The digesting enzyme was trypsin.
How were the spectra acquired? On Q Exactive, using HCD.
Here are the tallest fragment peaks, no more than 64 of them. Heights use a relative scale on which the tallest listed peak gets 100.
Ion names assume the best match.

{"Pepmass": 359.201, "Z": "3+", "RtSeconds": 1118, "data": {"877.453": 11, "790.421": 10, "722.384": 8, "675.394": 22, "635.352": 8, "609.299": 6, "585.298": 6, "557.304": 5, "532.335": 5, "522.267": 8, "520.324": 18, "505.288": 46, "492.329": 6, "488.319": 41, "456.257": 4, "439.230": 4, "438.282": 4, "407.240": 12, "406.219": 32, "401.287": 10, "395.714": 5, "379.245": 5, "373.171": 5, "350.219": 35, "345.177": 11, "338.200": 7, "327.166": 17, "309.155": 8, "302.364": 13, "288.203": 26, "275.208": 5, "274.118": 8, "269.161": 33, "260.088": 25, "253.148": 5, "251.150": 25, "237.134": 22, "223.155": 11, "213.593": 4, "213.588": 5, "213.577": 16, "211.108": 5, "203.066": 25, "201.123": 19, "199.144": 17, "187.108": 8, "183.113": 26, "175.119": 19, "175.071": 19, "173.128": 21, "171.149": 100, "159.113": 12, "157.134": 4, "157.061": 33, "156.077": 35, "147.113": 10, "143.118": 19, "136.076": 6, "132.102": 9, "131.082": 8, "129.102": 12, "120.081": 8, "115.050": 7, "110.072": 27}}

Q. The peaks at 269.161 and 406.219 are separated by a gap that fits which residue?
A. The interval measures 137.058 and matches histidine (H), residue mass 137.059.

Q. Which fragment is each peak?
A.
  156.077 y1+ +H
  269.161 y2+ +I
  406.219 y3+ +H
  505.288 y4+ +V
  253.148 y4++
  675.394 y6+ +GI
  338.200 y6++
  790.421 y7+ +D
  395.714 y7++
  877.453 y8+ +S
  439.230 y8++
  199.144 b2+ +VV
  251.150 y2-H2O+
  171.149 a2+
  260.088 int(SDG)
  350.219 int(IVH)
  373.171 int(SDGI)
  407.240 int(GIVH)
  110.072 immonium H

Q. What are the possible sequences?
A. VVSDGIVHIH
Conf.: secure